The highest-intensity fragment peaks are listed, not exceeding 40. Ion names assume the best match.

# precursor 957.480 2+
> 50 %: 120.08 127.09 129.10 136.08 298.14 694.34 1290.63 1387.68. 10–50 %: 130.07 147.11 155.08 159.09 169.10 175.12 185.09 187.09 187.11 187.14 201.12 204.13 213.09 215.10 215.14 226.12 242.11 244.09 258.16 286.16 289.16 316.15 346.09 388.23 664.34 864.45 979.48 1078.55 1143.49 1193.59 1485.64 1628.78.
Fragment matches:
- imm F, 120.08
- GP-CO internal, 127.09
- GP internal, 155.08
- imm W, 159.09
- y1+, 175.12
- PS internal, 185.09
- DV-CO internal, 187.11
- TV internal, 201.12
- PD internal, 213.09
- DV internal, 215.10
- GPS internal, 242.11
- a2+, 258.16
- b2+, 286.16
- y3+, 289.16
- VDT-H2O internal, 298.14
- VDT internal, 316.15
- y4+, 388.23
- y6+, 664.34
- y13++, 694.34
- y8+, 864.45
- y9+, 979.48
- y10+, 1078.55
- y11+, 1193.59
- y12+, 1290.63
- y13+, 1387.68
- y16+, 1628.78
Possible peptides:
1) VWGPSPPDVDTVFEVGGR, probability 0.90
PTMs: none
Calculated mass: 1912.9319 Da
Matched intensity: 70%
Cleavages seen: 11 of 17
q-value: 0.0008
Protein: Apple domain-containing protein (PCOR1329_LOCUS83017, A0ABN9YAN4)
Protein positions: 1023-1040
Order taken from the database: V1-W2, G3-S5, T11-V12, F13-E14

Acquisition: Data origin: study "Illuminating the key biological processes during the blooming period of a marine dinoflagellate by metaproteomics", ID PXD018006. The sample was taken from Prorocentrum donghaiense. The sample: material: cells (field phytoplankton); setting: coastal sea, dinoflagellate bloom area; extract: tryptic peptides, high-pH reversed-phase fraction. Proteolysis: trypsin. Instrument and fragmentation method: Q Exactive HF, HCD.